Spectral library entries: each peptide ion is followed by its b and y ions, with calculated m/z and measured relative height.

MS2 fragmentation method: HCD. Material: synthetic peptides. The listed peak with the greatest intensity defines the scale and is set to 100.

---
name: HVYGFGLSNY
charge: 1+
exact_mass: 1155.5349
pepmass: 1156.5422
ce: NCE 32
productMz: [182.081, 237.135, 296.124, 383.156, 400.198, 457.219, 496.240, 553.262, 604.288, 661.309, 700.330, 757.352, 774.393, 861.425, 920.415, 975.468, 1019.483]
height: [2, 100, 8, 12, 40, 31, 6, 6, 42, 47, 6, 14, 40, 18, 28, 18, 2]
label: ["y(1)", "b(2)", "y(2)", "y(3)", "b(3)", "b(4)", "y(4)", "y(5)", "b(5)", "b(6)", "y(6)", "y(7)", "b(7)", "b(8)", "y(8)", "b(9)", "y(9)"]

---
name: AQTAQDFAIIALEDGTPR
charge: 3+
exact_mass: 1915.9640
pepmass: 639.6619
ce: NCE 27
productMz: [175.119, 200.103, 272.172, 301.151, 430.241, 486.261, 545.268, 674.310, 762.342, 787.394, 833.379, 858.432, 859.441, 946.463, 971.516, 1130.584]
height: [19, 22, 30, 13, 45, 11, 55, 100, 13, 74, 57, 98, 34, 52, 43, 13]
label: ["y(1)", "b(2)", "y(2)", "b(3)", "y(4)", "y(9)++", "y(5)", "y(6)", "b(7)", "y(7)", "b(8)", "y(8)", "y(16)++", "b(9)", "y(9)", "b(11)"]

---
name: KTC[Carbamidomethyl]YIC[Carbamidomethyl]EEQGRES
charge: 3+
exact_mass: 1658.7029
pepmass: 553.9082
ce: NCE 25
productMz: [106.050, 288.640, 413.683, 417.683, 448.215, 478.204, 497.698, 542.726, 554.240, 576.274, 666.328, 705.316, 713.316, 826.359, 834.359, 955.401, 994.389]
height: [16, 2, 3, 2, 14, 5, 7, 4, 100, 18, 18, 6, 2, 5, 6, 5, 2]
label: ["y(1)", "y(5)++", "b(6)++", "y(7)++", "y(4)", "b(7)++", "y(8)++", "b(8)++", "y(9)++", "y(5)", "b(5)", "y(6)", "b(11)++", "b(6)", "y(7)", "b(7)", "y(8)"]